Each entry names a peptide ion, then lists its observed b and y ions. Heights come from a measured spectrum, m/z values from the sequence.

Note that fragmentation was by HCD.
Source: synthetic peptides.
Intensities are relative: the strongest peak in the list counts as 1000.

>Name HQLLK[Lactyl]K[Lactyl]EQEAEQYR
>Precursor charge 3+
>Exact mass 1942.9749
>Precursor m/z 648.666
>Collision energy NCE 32
Peak m/z, int, annotation
595.2834, 1000, y(4)
175.1190, 725, y(1)
923.4218, 330, y(7)
692.4090, 290, b(5)
666.3206, 245, y(5)
885.4388, 238, b(13)²⁺
466.2408, 187, y(3)
795.3632, 184, y(6)
379.2088, 160, b(3)
492.2929, 126, b(4)
266.1248, 124, b(2)
575.3168, 122, b(8)²⁺
1052.4644, 118, y(8)
338.1823, 111, y(2)
1021.5677, 104, b(7)
892.5251, 87, b(6)
462.2145, 52, y(7)²⁺
511.2875, 49, b(7)²⁺
639.8381, 48, b(9)²⁺
190.1080, 48, b(3)²⁺
1149.6262, 45, b(8)
298.1454, 41, y(4)²⁺
1252.5804, 33, y(9)
446.7662, 25, b(6)²⁺
END

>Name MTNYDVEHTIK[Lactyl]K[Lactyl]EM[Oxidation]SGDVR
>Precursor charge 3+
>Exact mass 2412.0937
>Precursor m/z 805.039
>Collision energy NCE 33
Peak m/z, int, annotation
274.1874, 1000, y(2)
1322.6620, 269, y(10)
1009.4619, 252, y(8)
175.1190, 236, y(1)
809.3458, 235, y(7)
233.0954, 231, b(2)
1091.0100, 211, y(17)²⁺
533.2678, 207, y(5)
680.3032, 202, y(6)
1209.5780, 188, y(9)
952.4569, 178, y(15)²⁺
1423.7097, 139, y(11)
1033.9886, 106, y(16)²⁺
347.1384, 103, b(3)
780.8879, 99, y(12)²⁺
446.2358, 93, y(4)
1560.7687, 78, y(12)
1141.5339, 77, y(18)²⁺
1404.6464, 74, b(11)
894.9435, 66, y(14)²⁺
1204.5303, 44, b(10)
661.8347, 39, y(10)²⁺
845.4092, 34, y(13)²⁺
389.2143, 31, y(3)
510.2017, 22, b(4)
END

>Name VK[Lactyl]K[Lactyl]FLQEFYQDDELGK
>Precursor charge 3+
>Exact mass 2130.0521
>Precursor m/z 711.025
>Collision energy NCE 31
Peak m/z, int, annotation
500.3079, 1000, b(3)
967.4367, 831, y(8)
676.3148, 629, y(6)
647.3763, 626, b(4)
804.3734, 583, y(7)
204.1343, 482, y(2)
760.4603, 482, b(5)
317.2183, 389, y(3)
300.1918, 319, b(2)
1114.5051, 239, y(9)
147.1128, 226, y(1)
1017.5615, 223, b(7)
561.2878, 216, y(5)
1243.5477, 194, y(10)
888.5189, 181, b(6)
446.2609, 168, y(4)
380.7338, 157, b(5)²⁺
509.2844, 139, b(7)²⁺
402.6903, 62, y(7)²⁺
324.1918, 37, b(4)²⁺
484.2220, 36, y(8)²⁺
1327.6932, 34, b(9)
686.3068, 31, y(11)²⁺
444.7631, 24, b(6)²⁺
1164.6299, 18, b(8)
338.6610, 11, y(6)²⁺
843.4065, 10, b(12)²⁺
557.7562, 7, y(9)²⁺
END

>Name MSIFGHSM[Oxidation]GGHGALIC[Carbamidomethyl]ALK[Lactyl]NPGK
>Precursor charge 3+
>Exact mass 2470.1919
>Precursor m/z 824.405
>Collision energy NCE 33
Peak m/z, int, annotation
301.1870, 1000, y(3)
643.7739, 514, b(13)²⁺
415.2299, 402, y(4)
700.3159, 315, b(14)²⁺
219.0798, 290, b(2)
608.2553, 263, b(12)²⁺
147.1128, 198, y(1)
204.1343, 194, y(2)
799.4672, 191, y(7)
615.3461, 164, y(5)
728.4301, 154, y(6)
332.1638, 125, b(3)
756.8580, 88, b(15)²⁺
579.7446, 86, b(11)²⁺
996.9907, 63, y(19)²⁺
673.3126, 63, b(6)
1313.7246, 34, y(12)
760.3447, 29, b(7)
END

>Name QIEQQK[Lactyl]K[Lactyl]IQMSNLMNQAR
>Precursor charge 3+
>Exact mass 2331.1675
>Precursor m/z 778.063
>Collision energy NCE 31
Peak m/z, int, annotation
175.1190, 1000, y(1)
619.2980, 241, y(5)
242.1499, 191, b(2)
371.1925, 182, b(3)
933.4571, 170, y(8)
1192.5562, 134, y(10)
846.4250, 130, y(7)
1064.4976, 130, y(9)
514.2745, 109, b(7)²⁺
1305.6403, 102, y(11)
246.1561, 77, y(2)
1027.5419, 61, b(7)
1268.6844, 48, b(9)
827.4258, 44, b(6)
570.8166, 43, b(8)²⁺
753.3818, 36, y(12)²⁺
627.3097, 31, b(5)
488.2576, 25, y(4)
853.4398, 23, y(13)²⁺
732.3821, 17, y(6)
1102.5618, 16, y(17)²⁺
END

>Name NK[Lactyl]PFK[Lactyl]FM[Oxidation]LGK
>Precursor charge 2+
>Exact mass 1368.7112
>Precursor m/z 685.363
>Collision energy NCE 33
Peak m/z, int, annotation
1055.5594, 1000, y(8)
315.1663, 854, b(2)
528.2833, 289, y(8)²⁺
611.3221, 236, y(5)
811.4382, 183, y(6)
958.5067, 166, y(7)
464.2537, 137, y(4)
204.1343, 123, y(2)
317.2183, 98, y(3)
147.1128, 55, y(1)
628.3414, 51, y(9)²⁺
412.2191, 42, b(3)
479.7570, 23, y(7)²⁺
END

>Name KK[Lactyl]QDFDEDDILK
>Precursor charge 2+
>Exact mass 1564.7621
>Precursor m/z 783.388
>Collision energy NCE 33
Peak m/z, int, annotation
329.2183, 1000, b(2)
147.1128, 797, y(1)
260.1969, 659, y(2)
1193.4957, 509, b(9)
1237.5583, 494, y(10)
1109.4998, 352, y(9)
457.2769, 296, b(3)
732.3774, 280, y(6)
1306.5797, 222, b(10)
603.3348, 209, y(5)
597.2515, 208, b(9)²⁺
373.2809, 170, y(3)
572.3038, 158, b(4)
488.3079, 146, y(4)
1419.6638, 142, b(11)
847.4044, 134, y(7)
653.7935, 128, b(10)²⁺
1078.4688, 112, b(8)
END

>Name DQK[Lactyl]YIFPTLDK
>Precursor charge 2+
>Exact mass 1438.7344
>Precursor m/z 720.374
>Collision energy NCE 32
Peak m/z, int, annotation
720.3926, 1000, y(6)
573.3243, 303, y(5)
444.2089, 294, b(3)
996.5400, 166, y(8)
833.4767, 122, y(7)
244.0928, 105, b(2)
262.1397, 92, y(2)
147.1128, 81, y(1)
375.2238, 62, y(3)
607.2722, 56, b(4)
1196.6561, 45, y(9)
287.1658, 36, y(5)²⁺
476.2715, 20, y(4)
1065.5251, 9, b(8)
867.4247, 5, b(6)
598.8317, 2, y(9)²⁺
417.2420, 1, y(7)²⁺
END

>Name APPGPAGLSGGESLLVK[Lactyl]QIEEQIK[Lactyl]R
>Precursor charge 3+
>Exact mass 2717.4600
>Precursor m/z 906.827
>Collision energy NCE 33
Peak m/z, int, annotation
874.4629, 1000, y(6)
987.5308, 860, b(20)²⁺
987.5469, 860, y(7)
1115.6055, 806, y(8)
1315.7216, 757, y(9)
1191.6005, 645, b(14)
1403.7529, 522, b(16)
175.1190, 521, y(1)
1078.5164, 481, b(13)
375.2350, 445, y(2)
745.4203, 422, y(5)
1304.6844, 401, b(15)
1414.7900, 344, y(10)
616.3777, 332, y(4)
488.3191, 272, y(3)
661.3668, 207, b(8)
991.4843, 159, b(12)
491.2613, 107, b(6)
748.3988, 84, b(9)
420.2242, 83, b(5)
862.4418, 82, b(11)
1527.8740, 82, y(11)
1603.8690, 70, b(17)
169.0972, 65, b(2)
323.1714, 62, b(4)
548.2827, 60, b(7)
266.1499, 44, b(3)
805.4203, 41, b(10)
END